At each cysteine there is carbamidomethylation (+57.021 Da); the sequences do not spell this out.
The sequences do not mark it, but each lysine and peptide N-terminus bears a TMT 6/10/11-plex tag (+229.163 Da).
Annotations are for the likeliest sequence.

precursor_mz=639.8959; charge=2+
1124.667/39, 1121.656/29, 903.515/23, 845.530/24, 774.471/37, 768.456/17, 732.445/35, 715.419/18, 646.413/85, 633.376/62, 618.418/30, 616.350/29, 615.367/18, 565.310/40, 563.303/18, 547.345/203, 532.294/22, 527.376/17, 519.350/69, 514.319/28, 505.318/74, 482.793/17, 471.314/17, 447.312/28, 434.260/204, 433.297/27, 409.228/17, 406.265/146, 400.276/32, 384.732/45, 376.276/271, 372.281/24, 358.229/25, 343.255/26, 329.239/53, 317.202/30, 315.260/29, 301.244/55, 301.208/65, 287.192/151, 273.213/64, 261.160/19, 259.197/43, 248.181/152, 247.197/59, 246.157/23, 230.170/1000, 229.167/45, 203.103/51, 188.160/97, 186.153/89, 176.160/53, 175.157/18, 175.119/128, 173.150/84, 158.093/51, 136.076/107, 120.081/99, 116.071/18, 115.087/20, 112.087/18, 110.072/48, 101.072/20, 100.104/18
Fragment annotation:
y1 +K: 376.28
y2 +E: 505.32
y3 +Q: 633.38
y4 +V: 732.45
y5 +L: 845.53
b1 +G: 287.19
b2 +F: 434.26
b3 +L: 547.35
b4 +V: 646.41
b5 +Q: 774.47
b6 +E: 903.52
y3-H2O: 615.37
y3-NH3: 616.35
y4-NH3: 715.42
a1: 259.20
a2: 406.27
a3: 519.35
a4: 618.42
imm. Q: 101.07
imm. F: 120.08
cleaved tag: 230.17
Proposed sequence: GFLVQEK [0.99]
Mods: only the fixed ones | Elemental formula: C54[13C]8H101N11[15N]2O15 | Calculated monoisotopic mass: 1277.7749 Da | Share of listed intensity explained: 59% | Cleavages seen: 6 of 6 | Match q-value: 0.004 | Neutral mass: 1277.777 Da | Termini: one end was not made by the enzyme | Residues whose order the peaks leave open: none

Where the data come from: Sample from Emiliania huxleyi. Protein cleavage by trypsin. Instrument and fragmentation method: Q Exactive HF, HCD.